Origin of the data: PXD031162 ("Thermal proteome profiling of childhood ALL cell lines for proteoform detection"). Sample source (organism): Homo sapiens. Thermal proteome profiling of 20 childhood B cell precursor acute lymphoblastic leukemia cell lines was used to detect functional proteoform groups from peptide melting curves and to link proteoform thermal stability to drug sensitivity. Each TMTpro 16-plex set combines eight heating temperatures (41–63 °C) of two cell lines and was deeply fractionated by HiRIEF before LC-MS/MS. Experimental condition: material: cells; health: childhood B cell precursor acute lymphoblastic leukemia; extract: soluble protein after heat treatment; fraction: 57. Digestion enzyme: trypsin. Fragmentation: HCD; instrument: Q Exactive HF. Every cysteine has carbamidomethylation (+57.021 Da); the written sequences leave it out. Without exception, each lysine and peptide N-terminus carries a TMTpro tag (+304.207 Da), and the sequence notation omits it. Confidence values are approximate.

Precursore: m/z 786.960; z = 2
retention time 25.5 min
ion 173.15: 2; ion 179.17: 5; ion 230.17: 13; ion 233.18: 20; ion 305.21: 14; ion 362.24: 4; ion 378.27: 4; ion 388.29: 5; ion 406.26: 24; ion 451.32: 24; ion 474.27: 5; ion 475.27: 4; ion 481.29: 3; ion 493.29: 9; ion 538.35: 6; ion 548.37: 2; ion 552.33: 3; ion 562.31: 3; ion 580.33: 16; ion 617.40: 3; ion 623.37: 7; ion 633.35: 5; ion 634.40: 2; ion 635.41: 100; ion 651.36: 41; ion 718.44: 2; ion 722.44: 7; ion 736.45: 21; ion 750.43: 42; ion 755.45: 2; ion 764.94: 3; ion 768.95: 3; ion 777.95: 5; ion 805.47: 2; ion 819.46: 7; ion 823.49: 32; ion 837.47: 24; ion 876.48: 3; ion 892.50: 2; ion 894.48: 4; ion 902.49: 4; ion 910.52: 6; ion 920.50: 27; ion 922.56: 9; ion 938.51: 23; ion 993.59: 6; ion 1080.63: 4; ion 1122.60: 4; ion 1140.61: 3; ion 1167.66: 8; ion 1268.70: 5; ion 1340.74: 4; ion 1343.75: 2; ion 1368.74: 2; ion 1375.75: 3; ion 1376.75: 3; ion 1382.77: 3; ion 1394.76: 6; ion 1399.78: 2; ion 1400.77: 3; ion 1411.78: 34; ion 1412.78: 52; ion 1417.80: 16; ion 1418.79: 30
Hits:
#1 TSSAVSTPSK | 0.99
Elemental formula: C55[13C]14H119N13[15N]4O23
Share of listed intensity explained: 66%
Backbone bonds with an ion: 9 of 9
Source protein: RNA-binding protein 27 (RBM27, Q9P2N5)
Residues: 882-891
Stretches of unproven order: none
Marked peaks: 451.32 y1 +K | 538.35 y2 +S | 635.41 y3 +P | 736.45 y4 +T | 823.49 y5 +S | 922.56 y6 +V | 993.59 y7 +A | 1080.63 y8 +S | 1167.66 y9 +S | 406.26 b1 +T | 493.29 b2 +S | 580.33 b3 +S | 651.36 b4 +A | 750.43 b5 +V | 837.47 b6 +S | 938.51 b7 +T | 1122.60 b9 +PS | 617.40 y3-H2O | 718.44 y4-H2O | 805.47 y5-H2O | 562.31 b3-H2O | 633.35 b4-H2O | 819.46 b6-H2O | 920.50 b7-H2O | 378.27 a1 | 552.33 a3 | 623.37 a4 | 722.44 a5 | 910.52 a7 | 777.95 precursor-H2O 2+ | 305.21 whole tag